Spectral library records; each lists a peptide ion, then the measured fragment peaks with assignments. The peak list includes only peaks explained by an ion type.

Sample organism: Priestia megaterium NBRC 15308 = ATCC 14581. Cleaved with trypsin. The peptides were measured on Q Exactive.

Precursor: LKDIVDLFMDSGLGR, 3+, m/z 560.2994
<120.081, 88> (F immonium)
<143.117, 2> (internal GL-28)
<158.092, 10> (y1-17)
<171.113, 3> (internal GL)
<175.119, 14> (y1)
<201.123, 21> (internal DI-28)
<215.115, 10> (y2-17)
<219.080, 2> (internal MD-28)
<229.118, 12> (internal DI)
<232.140, 12> (y2)
<242.185, 6> (b2)
<244.129, 5> (internal KD)
<247.074, 4> (internal MD)
<328.188, 10> (internal DIV)
<339.201, 4> (b3-18)
<345.225, 6> (y3)
<357.214, 12> (b3)
<376.187, 4> (internal DLF)
<402.246, 23> (y4)
<443.215, 3> (internal DIVD)
<456.282, 2> (internal KDIV)
<470.298, 3> (b4)
<471.265, 4> (y5-18)
<472.250, 3> (y5-17)
<489.278, 100> (y5)
<569.364, 3> (b5)
<586.290, 13> (y6-18)
<604.304, 65> (y6)
<684.395, 8> (b6)
<717.335, 4> (y7-18)
<735.344, 30> (y7)
<797.477, 5> (b7)
<882.415, 5> (y8)
Confidence: confident

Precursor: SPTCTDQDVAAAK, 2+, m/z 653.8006
<129.102, 54> (y1-18)
<130.086, 35> (y1-17)
<147.113, 38> (y1)
<157.097, 100> (a2)
<171.113, 28> (internal VA)
<177.069, 8> (internal TC-28)
<181.097, 14> (internal PT-18)
<185.092, 43> (b2)
<187.054, 19> (internal TC-18)
<187.108, 12> (internal DV-28)
<199.108, 14> (internal PT)
<200.139, 9> (y2-18)
<205.063, 12> (internal TC)
<214.119, 5> (internal AAA)
<215.102, 13> (internal DV)
<217.082, 10> (internal TD)
<218.150, 34> (y2)
<244.092, 14> (internal DQ)
<268.128, 7> (b3-18)
<286.139, 19> (b3)
<289.187, 27> (y3)
<359.119, 5> (internal DQD)
<360.223, 45> (y4)
<371.137, 6> (b4-18)
<389.148, 5> (b4)
<421.141, 5> (internal TCTD)
<459.293, 17> (y5)
<574.316, 5> (y6)
<685.354, 11> (y7-17)
<702.382, 14> (y7)
<817.404, 7> (y8)
<918.444, 16> (y9)
<1021.452, 18> (y10)
Confidence: confident

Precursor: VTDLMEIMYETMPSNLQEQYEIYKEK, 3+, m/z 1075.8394
<229.118, 12> (internal DL)
<233.095, 6> (internal TM)
<243.134, 10> (internal EI)
<245.132, 17> (internal LM)
<258.144, 18> (y2-18)
<261.090, 28> (internal ME)
<267.116, 19> (internal MY-28)
<276.155, 17> (y2)
<292.165, 14> (internal YK)
<293.113, 28> (internal YE)
<295.110, 14> (internal MY)
<298.137, 46> (b3-18)
<312.154, 8> (internal TDL-18)
<316.150, 35> (b3)
<330.165, 32> (internal TDL)
<356.163, 6> (internal LME-18)
<360.157, 10> (internal DLM)
<374.174, 31> (internal LME)
<376.150, 23> (internal YET-18)
<394.161, 15> (internal YET)
<401.239, 10> (a4)
<404.249, 12> (y3)
<406.198, 6> (internal YEI)
<412.222, 10> (internal PSNL)
<424.154, 7> (internal MYE)
<429.234, 12> (b4)
<461.204, 9> (internal TDLM)
<489.199, 7> (internal DLME)
<525.201, 5> (internal MYET)
<540.277, 13> (internal PSNLQ)
<560.272, 5> (b5)
<567.313, 32> (y4)
<669.322, 6> (internal PSNLQE)
<671.305, 10> (b6-18)
<680.396, 14> (y5)
<689.313, 6> (b6)
<809.443, 12> (y6)
<972.503, 14> (y7)
<1083.536, 12> (y8-17)
<1100.561, 10> (y8)
<1229.600, 19> (y9)
<1339.642, 15> (y10-18)
<1357.652, 13> (y10)
<1470.748, 7> (y11)
<1751.853, 17> (y14-17)
<1768.877, 100> (y14)
Confidence: confident

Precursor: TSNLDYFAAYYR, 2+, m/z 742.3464
<115.087, 6> (internal AA-28)
<120.081, 24> (F immonium)
<136.076, 57> (Y immonium)
<143.081, 20> (internal AA)
<158.092, 13> (y1-17)
<161.092, 27> (a2)
<171.076, 18> (b2-18)
<175.119, 52> (y1)
<189.087, 26> (b2)
<200.139, 44> (internal NL-28)
<202.082, 19> (internal SN)
<207.113, 7> (internal AY-28)
<219.111, 11> (internal FA)
<228.134, 33> (internal NL)
<235.108, 6> (internal AY)
<285.118, 13> (b3-18)
<290.150, 11> (internal FAA)
<299.138, 13> (internal YY-28)
<303.129, 26> (b3)
<306.143, 9> (internal AAY)
<321.156, 31> (y2-17)
<327.134, 8> (internal YY)
<338.182, 27> (y2)
<343.159, 13> (internal NLD)
<382.177, 10> (internal YFA)
<388.219, 7> (a4)
<416.214, 6> (b4)
<426.167, 7> (internal DYF)
<484.218, 14> (y3-17)
<501.244, 34> (y3)
<514.212, 7> (b5-17)
<555.255, 6> (y4-17)
<572.282, 42> (y4)
<643.320, 72> (y5)
<790.388, 91> (y6)
<953.449, 100> (y7)
<1068.477, 80> (y8)
Confidence: confident

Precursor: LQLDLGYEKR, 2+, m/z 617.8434
<86.097, 100> (L/I immonium)
<101.071, 2> (Q immonium)
<102.055, 5> (E immonium)
<112.087, 3> (R-17 immonium)
<136.075, 5> (Y immonium)
<158.092, 2> (y1-17)
<175.119, 21> (y1)
<201.122, 5> (internal LD-28)
<225.123, 21> (b2-17)
<229.118, 2> (internal LD)
<242.150, 24> (b2)
<303.213, 13> (y2)
<383.218, 4> (y6^2)
<470.255, 3> (b4)
<552.295, 3> (y9-18^2)
<552.788, 2> (y9-17^2)
<652.339, 17> (y5)
<765.421, 13> (y6)
<880.443, 9> (y7)
<993.533, 7> (y8)
Confidence: confident

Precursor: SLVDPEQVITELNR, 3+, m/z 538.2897
<158.092, 6> (y1-17)
<173.128, 100> (a2)
<175.119, 32> (y1)
<183.113, 5> (b2-18)
<201.123, 35> (b2)
<272.136, 15> (y2-17)
<289.162, 8> (y2)
<342.130, 5> (internal DPE)
<355.161, 38> (internal PEQ)
<385.219, 6> (y3-17)
<402.246, 35> (y3)
<415.219, 6> (b4)
<454.230, 6> (internal PEQV)
<470.189, 7> (internal DPEQ)
<531.288, 23> (y4)
<632.336, 94> (y5)
<745.421, 44> (y6)
<769.373, 8> (b7)
<844.482, 16> (y7)
<972.544, 5> (y8)
Confidence: confident